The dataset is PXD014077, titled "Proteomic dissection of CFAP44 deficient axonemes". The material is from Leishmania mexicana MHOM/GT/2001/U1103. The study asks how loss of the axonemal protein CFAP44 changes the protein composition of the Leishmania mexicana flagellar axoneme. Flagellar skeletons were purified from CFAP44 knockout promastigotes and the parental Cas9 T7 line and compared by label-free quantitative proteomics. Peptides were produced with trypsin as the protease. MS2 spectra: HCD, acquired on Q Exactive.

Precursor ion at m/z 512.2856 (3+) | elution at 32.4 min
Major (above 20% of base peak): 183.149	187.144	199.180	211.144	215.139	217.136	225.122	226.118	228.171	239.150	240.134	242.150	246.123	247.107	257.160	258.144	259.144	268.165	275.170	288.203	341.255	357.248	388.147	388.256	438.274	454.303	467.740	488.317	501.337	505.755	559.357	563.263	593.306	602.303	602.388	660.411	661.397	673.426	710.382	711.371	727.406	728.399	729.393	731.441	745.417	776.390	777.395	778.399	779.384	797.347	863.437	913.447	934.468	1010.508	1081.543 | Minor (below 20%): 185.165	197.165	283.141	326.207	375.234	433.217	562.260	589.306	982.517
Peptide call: APIRHETEFPPIK [fairly confident, 90%]
Elemental formula: C71H111N19O19 | Calculated monoisotopic mass: 1533.8304 Da | Intensity explained: 10% | Stretches of unproven order: A1-R4, H5-E8, P11-K13
Fragment ions:
mz,ion
357.248,y3
438.274,b4
454.303,y4
467.740,b8++
934.468,b8
1081.543,b9